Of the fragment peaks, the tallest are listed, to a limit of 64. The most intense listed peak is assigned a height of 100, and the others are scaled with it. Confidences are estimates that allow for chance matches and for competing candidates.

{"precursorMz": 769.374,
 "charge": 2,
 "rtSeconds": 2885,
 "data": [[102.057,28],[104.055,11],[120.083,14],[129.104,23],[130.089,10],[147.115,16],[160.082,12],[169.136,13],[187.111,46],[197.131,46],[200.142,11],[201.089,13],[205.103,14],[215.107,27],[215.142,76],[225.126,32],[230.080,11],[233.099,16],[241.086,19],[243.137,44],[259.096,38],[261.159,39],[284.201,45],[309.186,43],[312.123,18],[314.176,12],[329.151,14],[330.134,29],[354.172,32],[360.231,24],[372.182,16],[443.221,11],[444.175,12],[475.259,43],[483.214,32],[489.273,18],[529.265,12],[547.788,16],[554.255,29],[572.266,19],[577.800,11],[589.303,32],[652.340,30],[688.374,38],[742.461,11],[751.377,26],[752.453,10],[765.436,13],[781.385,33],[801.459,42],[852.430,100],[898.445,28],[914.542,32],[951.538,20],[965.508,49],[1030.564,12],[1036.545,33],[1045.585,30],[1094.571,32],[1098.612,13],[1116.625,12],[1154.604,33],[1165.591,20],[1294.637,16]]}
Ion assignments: 102.057 is immonium E, 104.055 is immonium M, 120.083 is immonium F, 129.104 is y(1)-H2O, 130.089 is y(1)-NH3, 147.115 is y(1), 187.111 is a(2), 215.107 is b(2), 312.123 is b(3)-NH3, 329.151 is b(3), 444.175 is b(4), 547.788 is y(10) 2+, 751.377 is y(7), 898.445 is y(8), 1030.564 is y(10)-CH4SO, 1094.571 is y(10)
Candidates, best first: {"DVNDPVFSAEIM(ox)GK": "90%"}
Modified residues: oxidation on M12 | Chemical formula: C66H104N16O24S | Monoisotopic mass: 1536.7130 Da | Share of listed intensity explained: 20% | Backbone bonds with an ion: 6 of 13 | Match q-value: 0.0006 | Observed mass: 1536.733 Da

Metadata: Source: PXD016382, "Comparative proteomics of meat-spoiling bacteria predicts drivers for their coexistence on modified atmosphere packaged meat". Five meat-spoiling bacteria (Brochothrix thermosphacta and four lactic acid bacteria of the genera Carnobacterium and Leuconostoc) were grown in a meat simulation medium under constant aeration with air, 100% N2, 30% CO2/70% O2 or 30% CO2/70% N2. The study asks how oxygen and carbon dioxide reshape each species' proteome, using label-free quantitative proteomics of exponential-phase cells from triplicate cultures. Sample conditions: material: bacterial cells; medium: meat simulation medium; time: exponential growth phase. The peptides come from proteins digested with trypsin. Instrument used: Q Exactive HF-X. Fragmentation used: HCD.